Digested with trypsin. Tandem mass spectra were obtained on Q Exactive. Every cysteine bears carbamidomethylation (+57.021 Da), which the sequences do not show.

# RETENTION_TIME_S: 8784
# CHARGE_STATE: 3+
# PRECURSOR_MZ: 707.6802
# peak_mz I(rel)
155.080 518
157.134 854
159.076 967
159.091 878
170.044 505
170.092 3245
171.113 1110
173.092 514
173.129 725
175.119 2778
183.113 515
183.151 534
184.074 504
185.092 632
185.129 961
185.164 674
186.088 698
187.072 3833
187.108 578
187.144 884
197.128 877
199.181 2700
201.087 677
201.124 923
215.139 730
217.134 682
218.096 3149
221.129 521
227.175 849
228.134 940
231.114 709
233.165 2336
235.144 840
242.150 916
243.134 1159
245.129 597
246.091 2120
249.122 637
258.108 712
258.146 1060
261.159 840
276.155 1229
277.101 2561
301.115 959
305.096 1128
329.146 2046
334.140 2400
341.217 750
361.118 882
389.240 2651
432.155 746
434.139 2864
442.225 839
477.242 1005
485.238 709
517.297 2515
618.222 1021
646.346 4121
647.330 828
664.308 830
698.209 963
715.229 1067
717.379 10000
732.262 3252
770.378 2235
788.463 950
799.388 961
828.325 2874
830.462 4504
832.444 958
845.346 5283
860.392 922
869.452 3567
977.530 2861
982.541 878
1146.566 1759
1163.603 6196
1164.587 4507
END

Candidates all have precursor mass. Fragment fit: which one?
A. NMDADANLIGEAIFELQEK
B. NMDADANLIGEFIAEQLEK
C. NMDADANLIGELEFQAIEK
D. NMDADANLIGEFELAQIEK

Answer B: NMDADANLIGEFIAEQLEK.

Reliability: 99%
Peak identities: y2 at 276.155; y3 at 389.240; y4 at 517.297; y5 at 646.346; y6 at 717.379; y7 at 830.462; y8 at 977.530; y10 at 1163.603; b2 at 246.091; b3 at 361.118; b4 at 432.155; b6 at 618.222; b7 at 732.262; b8 at 845.346; y2-H2O at 258.146; y10-NH3 at 1146.566; b7-NH3 at 715.229; b8-NH3 at 828.325; a2 at 218.096; IA-CO internal at 157.134; DA-CO internal at 159.076; IG internal at 171.113; AE-CO internal at 173.092; IA internal at 185.129; AN internal at 186.088; DA internal at 187.072; LI-CO internal at 199.181; AE internal at 201.087; LE-CO internal at 215.139; LI internal at 227.175; NL internal at 228.134; FI-CO internal at 233.165; QL internal at 242.150; LE internal at 243.134; EQ internal at 258.108; FI internal at 261.159; DAN internal at 301.115; AEQ internal at 329.146; GEF internal at 334.140; NLI internal at 341.217